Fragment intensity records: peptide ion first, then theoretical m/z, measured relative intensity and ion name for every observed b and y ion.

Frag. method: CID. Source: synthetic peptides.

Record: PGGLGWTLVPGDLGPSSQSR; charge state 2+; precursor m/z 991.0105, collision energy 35
{568.288, 4} b6, {661.326, 2} y6, {669.336, 1} b7, {718.348, 6} y7, {782.420, 6} b8, {831.432, 15} y8, {881.488, 36} b9, {946.459, 1} y9
{1003.480, 2} y10, {1100.533, 100} y11, {1150.589, 6} b12, {1199.601, 13} y12, {1263.673, 2} b13, {1312.686, 6} y13, {1413.733, 7} y14, {1656.834, 2} y16

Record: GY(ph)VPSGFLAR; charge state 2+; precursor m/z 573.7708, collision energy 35
{175.119, 2} y1, {246.156, 2} y2, {301.058, 28} b2, {359.240, 6} y3, {374.211, 1} y7(2+), {400.127, 65} b3, {423.745, 8} y8(2+), {506.309, 2} y4
{545.260, 1} y9(2+), {563.330, 6} y5, {584.212, 1} b5, {641.233, 1} b6, {650.362, 3} y6, {747.415, 100} y7, {788.302, 6} b7, {846.483, 9} y8
{901.386, 4} b8, {972.423, 3} b9

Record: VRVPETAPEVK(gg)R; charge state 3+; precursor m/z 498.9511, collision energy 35
{226.653, 2} b4(2+), {341.698, 2} b6(2+), {355.245, 2} b3, {371.714, 100} y5(2+), {377.216, 17} b7(2+), {407.233, 6} y6(2+), {417.257, 3} y2, {425.743, 2} b8(2+)
{457.756, 2} y7(2+), {490.264, 1} b9(2+), {516.325, 5} y3, {581.341, 3} b5, {645.368, 3} y4, {660.867, 2} b11(2+), {682.388, 5} b6, {742.421, 27} y5
{753.425, 32} b7

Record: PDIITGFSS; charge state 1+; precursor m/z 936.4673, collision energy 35
{326.171, 17} b3, {397.172, 1} y4, {439.255, 19} b4, {498.219, 20} y5, {540.303, 25} b5, {597.324, 18} b6, {611.304, 12} y6, {724.388, 6} y7
{744.393, 100} b7, {831.425, 82} b8, {839.415, 1} y8

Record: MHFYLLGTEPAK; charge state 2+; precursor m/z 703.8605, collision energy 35
{269.107, 39} b2, {315.203, 13} y3, {416.175, 27} b3, {444.245, 5} y4, {545.293, 9} y5, {546.763, 2} b9(2+), {579.238, 11} b4, {602.314, 42} y6
{630.808, 2} b11(2+), {638.340, 33} y11(2+), {692.323, 21} b5, {715.398, 23} y7, {805.407, 35} b6, {828.483, 20} y8, {862.428, 7} b7, {963.476, 7} b8
{991.546, 49} y9, {1092.518, 13} b9, {1138.614, 100} y10, {1260.608, 4} b11, {1275.673, 3} y11